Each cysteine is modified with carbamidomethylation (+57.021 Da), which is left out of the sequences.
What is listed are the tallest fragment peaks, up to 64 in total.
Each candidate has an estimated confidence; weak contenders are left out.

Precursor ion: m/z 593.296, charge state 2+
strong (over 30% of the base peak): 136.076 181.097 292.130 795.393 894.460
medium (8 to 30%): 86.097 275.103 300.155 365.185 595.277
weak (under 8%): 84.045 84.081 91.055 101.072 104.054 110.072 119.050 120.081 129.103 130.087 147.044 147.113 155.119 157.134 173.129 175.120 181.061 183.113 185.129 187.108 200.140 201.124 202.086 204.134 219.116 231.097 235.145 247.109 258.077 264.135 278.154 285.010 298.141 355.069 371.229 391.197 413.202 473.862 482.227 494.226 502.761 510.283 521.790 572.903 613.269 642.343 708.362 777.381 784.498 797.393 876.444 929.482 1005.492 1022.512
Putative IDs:
1. YQVSLTESMK (99%)
Modified residues: none | Share of listed intensity explained: 72% | Bonds covered: 9 of 9 | Source protein: Endothelial transcription factor GATA-2 (GATA2, P23769) | Protein's organism: Homo sapiens | Neutral mass: 1184.577 Da | Order not shown by the fragments: none
Matched peaks:
mz,ion
147.113,y1 +K
278.154,y2 +M
365.185,y3 +S
494.226,y4 +E
595.277,y5 +T
298.141,y5^2
708.362,y6 +L
795.393,y7 +S
894.460,y8 +V
1022.512,y9 +Q
292.130,b2 +YQ
391.197,b3 +V
129.103,y1-18
130.087,y1-17
777.381,y7-18
876.444,y8-18
1005.492,y9-17
502.761,y9-18^2
275.103,b2-17
264.135,a2
173.129,internal-SL-28
183.113,internal-SL-18
187.108,internal-VS
201.124,internal-SL
231.097,internal-TE
84.045,Imm-E-18
84.081,Imm-K-17
86.097,Imm-L/I
101.072,Imm-Q
104.054,Imm-M
136.076,Imm-Y

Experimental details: The origin of the sample is Homo sapiens. Sample details: method: label-free. Proteins were digested with trypsin. The method of fragmentation was HCD.